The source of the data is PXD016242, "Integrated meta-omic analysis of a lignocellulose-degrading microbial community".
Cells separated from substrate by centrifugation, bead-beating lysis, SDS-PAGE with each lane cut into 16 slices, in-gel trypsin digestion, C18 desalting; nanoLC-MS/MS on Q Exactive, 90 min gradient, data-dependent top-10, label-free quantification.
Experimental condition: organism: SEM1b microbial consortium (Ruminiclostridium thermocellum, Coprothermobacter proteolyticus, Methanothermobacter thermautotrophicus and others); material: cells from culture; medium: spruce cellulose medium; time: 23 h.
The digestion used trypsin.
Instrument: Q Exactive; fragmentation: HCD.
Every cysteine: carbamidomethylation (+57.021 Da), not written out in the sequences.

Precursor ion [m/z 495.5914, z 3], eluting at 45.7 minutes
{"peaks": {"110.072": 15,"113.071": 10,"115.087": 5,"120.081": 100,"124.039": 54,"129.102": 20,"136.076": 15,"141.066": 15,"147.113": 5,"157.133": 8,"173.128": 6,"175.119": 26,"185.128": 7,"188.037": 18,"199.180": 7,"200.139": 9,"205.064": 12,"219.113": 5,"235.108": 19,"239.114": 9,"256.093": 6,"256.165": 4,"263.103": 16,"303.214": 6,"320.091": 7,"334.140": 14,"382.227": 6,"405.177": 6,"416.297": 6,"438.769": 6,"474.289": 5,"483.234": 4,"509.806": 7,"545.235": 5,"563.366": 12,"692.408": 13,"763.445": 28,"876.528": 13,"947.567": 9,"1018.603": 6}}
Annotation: imm(F) at 120.081, y6 at 763.445, y1 at 175.119, internal DF-CO at 235.108, internal DF at 263.103, b2-CH4SO at 141.066, internal DFA at 334.140, y5 at 692.408, y7 at 876.528, y4 at 563.366, b2 at 205.064, y3-NH3++ at 200.139, y8 at 947.567, internal AL-CO at 157.133, b3 at 320.091, y9++ at 509.806, internal AL at 185.128, y9 at 1018.603, y3 at 416.297, y6++ at 382.227, y7++ at 438.769, b3-CH4SO at 256.093, y2 at 303.214, internal DFAA at 405.177, y8++ at 474.289, b6-CH4SO at 545.235, internal FA at 219.113, internal AAL at 256.165
Peptide: GM(ox)DFAALAEFIKR - very high
PTMs: oxidation on M2; Formula: C67H105N17O19S; Mass error: +2.0 ppm; Bonds covered: 11 of 12; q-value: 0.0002; From protein: UDP-N-acetylmuramoylalanine--D-glutamate ligase (murD, B5Y8C5); Precursor neutral mass: 1483.752 Da